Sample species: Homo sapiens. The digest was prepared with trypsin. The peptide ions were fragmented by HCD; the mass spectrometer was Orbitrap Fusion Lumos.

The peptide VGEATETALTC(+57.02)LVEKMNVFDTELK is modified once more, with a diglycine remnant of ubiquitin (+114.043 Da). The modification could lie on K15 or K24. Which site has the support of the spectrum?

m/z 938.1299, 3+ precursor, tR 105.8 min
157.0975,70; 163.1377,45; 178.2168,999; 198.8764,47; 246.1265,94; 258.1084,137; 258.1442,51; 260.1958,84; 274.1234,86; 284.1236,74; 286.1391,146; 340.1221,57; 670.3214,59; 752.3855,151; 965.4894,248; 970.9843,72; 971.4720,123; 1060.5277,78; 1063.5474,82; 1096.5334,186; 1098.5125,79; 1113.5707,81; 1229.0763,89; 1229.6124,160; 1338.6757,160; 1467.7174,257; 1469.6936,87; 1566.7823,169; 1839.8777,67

Assigned site K15: VGEATETALTC(+57.02)LVEK(+114.04)MNVFDTELK. y2 at 260.1958 and y6 at 752.3855 can be matched with the modification on K15, but not with it on K24.

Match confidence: 99%
Fragment annotation:
157.10 b2
246.13 int(C(+57.02)L-CO)
258.11 int(GEA)
258.14 a3
260.20 y2
274.12 int(C(+57.02)L)
286.14 b3
752.39 y6
965.49 y8
970.98 y15++
1096.53 y9
1113.57 y18++
1338.68 y10
1467.72 y11
1566.78 y12
1839.88 y14